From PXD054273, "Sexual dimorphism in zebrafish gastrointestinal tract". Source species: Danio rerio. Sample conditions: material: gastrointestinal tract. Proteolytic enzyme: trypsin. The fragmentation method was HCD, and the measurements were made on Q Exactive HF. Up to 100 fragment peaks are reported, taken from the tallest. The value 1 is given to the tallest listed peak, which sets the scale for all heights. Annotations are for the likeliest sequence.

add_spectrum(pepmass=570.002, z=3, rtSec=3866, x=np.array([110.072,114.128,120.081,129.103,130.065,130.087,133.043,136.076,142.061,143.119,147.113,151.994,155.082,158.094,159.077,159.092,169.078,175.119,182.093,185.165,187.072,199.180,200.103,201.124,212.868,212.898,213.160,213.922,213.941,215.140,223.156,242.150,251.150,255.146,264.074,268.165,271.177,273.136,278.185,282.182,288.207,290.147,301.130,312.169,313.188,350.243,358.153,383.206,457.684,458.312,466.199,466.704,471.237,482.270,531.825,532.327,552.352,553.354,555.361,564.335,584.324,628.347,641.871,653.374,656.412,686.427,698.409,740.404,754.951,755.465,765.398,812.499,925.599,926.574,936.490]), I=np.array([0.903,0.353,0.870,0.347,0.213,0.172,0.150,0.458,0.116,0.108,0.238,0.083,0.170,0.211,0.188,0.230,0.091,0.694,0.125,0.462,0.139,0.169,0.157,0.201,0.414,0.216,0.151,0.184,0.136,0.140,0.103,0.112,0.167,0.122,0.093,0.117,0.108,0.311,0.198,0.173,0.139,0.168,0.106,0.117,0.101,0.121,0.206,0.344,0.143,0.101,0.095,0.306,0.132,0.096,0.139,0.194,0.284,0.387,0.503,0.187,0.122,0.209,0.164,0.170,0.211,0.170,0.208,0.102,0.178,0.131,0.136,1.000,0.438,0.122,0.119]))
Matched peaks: y8 812.499, imm. H 110.072, y1 175.119, y5 555.361, internal VI-28 185.165, imm. Y 136.076, b7-18^2 383.206, internal YH-28 273.136, y6 656.412, y1-17 158.094, b6-18 628.347, y13^2 698.409, internal GYH 358.153, internal VT 201.124, y5^2 278.185, y14^2 754.951, internal HL 251.150, y12^2 641.871, b2 200.103, internal VI 213.160, y10^2 531.825, y2 288.207, b7-18 765.398, internal LGYH 471.237, b2-18 182.093, b9-17 936.490, internal PAV 268.165, y2-17 271.177, internal YH 301.130, internal HL-28 223.156, b3 313.188, y4 458.312
Best match: QAILGYHLGVTPAVIR - 99%
Calculated monoisotopic mass: 1706.9832 Da
Taxon: Danio rerio
Measured neutral mass: 1706.984 Da
Order taken from the database: Q1-A2, G5-Y6, H7-L8, G9-V10, A13-V14